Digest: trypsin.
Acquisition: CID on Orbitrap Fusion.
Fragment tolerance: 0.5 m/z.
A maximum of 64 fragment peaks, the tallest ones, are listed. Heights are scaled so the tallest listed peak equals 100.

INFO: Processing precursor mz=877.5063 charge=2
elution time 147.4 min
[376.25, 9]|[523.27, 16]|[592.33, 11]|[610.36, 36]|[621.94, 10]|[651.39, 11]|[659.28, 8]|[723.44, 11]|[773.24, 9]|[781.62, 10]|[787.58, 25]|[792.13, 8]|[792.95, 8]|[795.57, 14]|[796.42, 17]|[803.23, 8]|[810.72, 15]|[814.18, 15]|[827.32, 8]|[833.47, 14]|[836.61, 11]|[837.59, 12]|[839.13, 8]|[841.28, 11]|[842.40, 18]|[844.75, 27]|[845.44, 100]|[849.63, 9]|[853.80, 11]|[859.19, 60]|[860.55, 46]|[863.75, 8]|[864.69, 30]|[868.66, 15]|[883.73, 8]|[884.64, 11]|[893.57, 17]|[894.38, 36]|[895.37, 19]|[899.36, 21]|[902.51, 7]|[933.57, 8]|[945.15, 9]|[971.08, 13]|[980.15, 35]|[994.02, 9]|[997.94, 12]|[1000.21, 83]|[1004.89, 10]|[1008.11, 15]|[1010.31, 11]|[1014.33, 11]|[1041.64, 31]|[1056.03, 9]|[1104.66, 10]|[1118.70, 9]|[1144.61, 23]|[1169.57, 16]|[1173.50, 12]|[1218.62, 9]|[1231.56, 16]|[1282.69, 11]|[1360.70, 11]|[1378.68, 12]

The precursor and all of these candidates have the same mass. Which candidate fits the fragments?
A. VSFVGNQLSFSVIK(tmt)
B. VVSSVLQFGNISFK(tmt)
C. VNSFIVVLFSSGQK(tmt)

Which one? B, VVSSVLQFGNISFK(tmt).

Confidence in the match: 0.99
Annotation: y1 at 376.25 | y2 at 523.27 | y3-H2O at 592.33 | y3 at 610.36 | y4 at 723.44 | y5 at 837.59 | b8-H2O at 842.40 | b8 at 860.55 | prec-H2O++ at 868.66 | y6 at 894.38 | y6 13C at 895.37 | b9-H2O at 899.36 | y7 at 1041.64 | b11 at 1144.61 | y8 at 1169.57 | b12 at 1231.56 | y9 at 1282.69 | b13-H2O at 1360.70 | b13 at 1378.68